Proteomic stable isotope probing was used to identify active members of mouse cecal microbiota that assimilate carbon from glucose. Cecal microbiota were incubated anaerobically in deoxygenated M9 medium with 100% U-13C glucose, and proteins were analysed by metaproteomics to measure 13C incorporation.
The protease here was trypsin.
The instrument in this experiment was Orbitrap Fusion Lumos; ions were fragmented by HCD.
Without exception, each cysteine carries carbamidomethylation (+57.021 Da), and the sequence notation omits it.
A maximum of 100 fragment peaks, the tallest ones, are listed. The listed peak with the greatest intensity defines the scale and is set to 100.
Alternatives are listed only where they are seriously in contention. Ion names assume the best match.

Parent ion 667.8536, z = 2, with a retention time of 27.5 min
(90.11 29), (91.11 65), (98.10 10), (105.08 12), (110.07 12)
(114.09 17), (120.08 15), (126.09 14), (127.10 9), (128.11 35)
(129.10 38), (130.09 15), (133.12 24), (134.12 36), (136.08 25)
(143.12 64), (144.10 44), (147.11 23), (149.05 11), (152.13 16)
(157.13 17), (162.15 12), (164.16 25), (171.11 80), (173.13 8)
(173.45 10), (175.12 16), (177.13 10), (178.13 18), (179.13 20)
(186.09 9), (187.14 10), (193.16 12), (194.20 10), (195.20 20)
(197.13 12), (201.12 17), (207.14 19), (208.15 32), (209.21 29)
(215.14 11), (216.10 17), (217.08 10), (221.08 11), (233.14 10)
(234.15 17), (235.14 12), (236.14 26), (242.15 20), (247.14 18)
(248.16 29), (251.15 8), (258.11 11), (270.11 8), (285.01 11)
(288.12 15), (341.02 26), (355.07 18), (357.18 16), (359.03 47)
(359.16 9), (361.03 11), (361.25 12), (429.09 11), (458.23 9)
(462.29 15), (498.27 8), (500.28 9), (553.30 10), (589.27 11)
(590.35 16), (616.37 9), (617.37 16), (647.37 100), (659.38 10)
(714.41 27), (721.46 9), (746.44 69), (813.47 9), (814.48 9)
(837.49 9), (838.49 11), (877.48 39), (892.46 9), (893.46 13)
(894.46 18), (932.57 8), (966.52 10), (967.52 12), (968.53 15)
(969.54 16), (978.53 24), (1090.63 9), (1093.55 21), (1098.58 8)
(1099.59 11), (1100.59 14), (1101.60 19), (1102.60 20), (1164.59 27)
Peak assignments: 147.11 [y1 +K] | 248.16 [y2 +T] | 361.25 [y3 +L] | 462.29 [y4 +T] | 590.35 [y6 +GA] | 647.37 [y7 +G] | 746.44 [y8 +V] | 877.48 [y9 +M] | 978.53 [y10 +T] | 1093.55 [y11 +D] | 1164.59 [y12 +A] | 171.11 [b2 +VA] | 242.15 [b3 +A] | 357.18 [b4 +D] | 458.23 [b5 +T] | 589.27 [b6 +M] | 129.10 [y1-H2O] | 130.09 [y1-NH3] | 143.12 [a2] | 186.09 [int. GGA] | 258.11 [int. AAD] | 270.11 [int. ADT-H2O] | 288.12 [int. ADT] | 359.16 [int. AADT]
Matches:
1. VAADTMVGGATLTK (firm)
Calculated mass: 1333.6912 Da; Precursor error: +1.1 ppm; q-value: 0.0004; Order not fixed by the main ion series: V1-A2, G9-A10